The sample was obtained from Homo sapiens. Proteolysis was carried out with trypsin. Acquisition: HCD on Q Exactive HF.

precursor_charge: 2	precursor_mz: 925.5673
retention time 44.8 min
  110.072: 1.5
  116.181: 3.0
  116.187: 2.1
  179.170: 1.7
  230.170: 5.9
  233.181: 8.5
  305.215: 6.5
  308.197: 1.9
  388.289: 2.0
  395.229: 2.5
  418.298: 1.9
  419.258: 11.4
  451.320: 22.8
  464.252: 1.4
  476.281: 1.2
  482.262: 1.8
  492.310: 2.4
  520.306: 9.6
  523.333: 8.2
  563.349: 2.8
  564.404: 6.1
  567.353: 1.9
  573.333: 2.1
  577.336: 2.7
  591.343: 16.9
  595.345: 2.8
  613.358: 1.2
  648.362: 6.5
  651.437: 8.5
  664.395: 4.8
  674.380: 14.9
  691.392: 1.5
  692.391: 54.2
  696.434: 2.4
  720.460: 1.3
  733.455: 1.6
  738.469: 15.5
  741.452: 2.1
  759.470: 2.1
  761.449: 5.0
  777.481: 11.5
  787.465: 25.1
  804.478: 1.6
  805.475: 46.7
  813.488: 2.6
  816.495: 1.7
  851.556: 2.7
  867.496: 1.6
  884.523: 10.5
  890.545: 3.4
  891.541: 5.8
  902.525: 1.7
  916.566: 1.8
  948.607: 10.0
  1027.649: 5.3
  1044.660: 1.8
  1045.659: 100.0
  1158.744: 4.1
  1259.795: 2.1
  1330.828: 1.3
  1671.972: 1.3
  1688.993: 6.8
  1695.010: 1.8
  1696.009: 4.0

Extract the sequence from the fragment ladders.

The precursor m/z of 925.5673 at charge 2+ translates to a neutral mass of 1849.120 Da.

Beginning at water plus a proton (19.018), read the y ions from the C-terminus:
y1 451.320: +432.302 = K(+304.21)
y2 564.404: +113.084 = L/I
y3 651.437: +87.033 = S
y4 738.469: +87.032 = S
y5 851.556: +113.087 = L/I
y6 948.607: +97.051 = P
y7 1045.659: +97.052 = P
y8 1158.744: +113.085 = L/I
y9 1259.795: +101.051 = T
y10 1330.828: +71.033 = A
Step from the final y ion to the whole peptide (MH+): 519.30 = a mass that would fit N + T, or Q + S, after taking off the terminal +304.21

b ions in order from the N-terminus, measured from a proton (1.007):
b1 419.258: +418.251 = N with the terminal +304.21
b2 520.306: +101.048 = T
b3 591.343: +71.037 = A
b4 692.391: +101.048 = T
b5 805.475: +113.084 = L/I
b6 902.525: +97.050 = P

Matched peptide: (+304.21)-NTATIPPISSLK(+304.21). Calculated mass: 1849.117 Da. The steps do not tell L from I, so the letters chosen there are not shown by the ladders.

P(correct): 99%
Annotated peaks: 305.215 (intact tag), 308.197 (int IPP), 395.229 (int PPIS), 419.258 (b1), 451.320 (y1), 482.262 (int PPISS), 492.310 (a2), 520.306 (b2), 523.333 (y7^2), 563.349 (a3), 564.404 (y2), 573.333 (b3-H2O), 591.343 (b3), 595.345 (int PPISSL), 651.437 (y3), 664.395 (a4), 674.380 (b4-H2O), 692.391 (b4), 720.460 (y4-H2O), 738.469 (y4), 777.481 (a5), 787.465 (b5-H2O), 805.475 (b5), 851.556 (y5), 884.523 (b6-H2O), 902.525 (b6), 916.566 (parent-H2O^2), 948.607 (y6), 1027.649 (y7-H2O), 1045.659 (y7), 1158.744 (y8), 1259.795 (y9), 1330.828 (y10)